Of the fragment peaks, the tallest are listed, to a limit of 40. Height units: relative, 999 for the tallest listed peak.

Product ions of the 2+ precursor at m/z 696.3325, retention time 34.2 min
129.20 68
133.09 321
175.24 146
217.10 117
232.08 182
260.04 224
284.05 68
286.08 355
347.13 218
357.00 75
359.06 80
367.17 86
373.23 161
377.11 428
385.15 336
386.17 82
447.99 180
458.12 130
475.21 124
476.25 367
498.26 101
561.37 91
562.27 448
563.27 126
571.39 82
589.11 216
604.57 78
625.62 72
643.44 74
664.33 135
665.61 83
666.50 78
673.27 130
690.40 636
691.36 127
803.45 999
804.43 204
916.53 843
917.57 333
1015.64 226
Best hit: TDC[Carbamidomethyl]VIIQSQGDR, firm
Modified residues: carbamidomethylation on C3
Formula: C55H94N18O22S
Bond coverage: 9 of 11
Residues the ladder does not order: T1-D2, G10-D11
Assigned peaks:
- y1, 175.24
- b2, 217.10
- y3, 347.13
- b3-H2O, 359.06
- b3, 377.11
- b4-H2O, 458.12
- y4, 475.21
- b4, 476.25
- a5, 561.37
- y5, 562.27
- y5+i, 563.27
- b5-H2O, 571.39
- y6-NH3, 673.27
- y6, 690.40
- y6+i, 691.36
- y7, 803.45
- y7+i, 804.43
- y8, 916.53
- y9, 1015.64

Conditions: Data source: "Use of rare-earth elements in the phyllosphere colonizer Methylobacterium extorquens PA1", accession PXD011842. Origin (species): Methylorubrum extorquens PA1. Sample conditions: strain: PA1; material: bacterial cells. Proteins were digested with trypsin. Data were collected with HCD fragmentation on Orbitrap Fusion. MS2 resolution: low (0.5 m/z tolerance).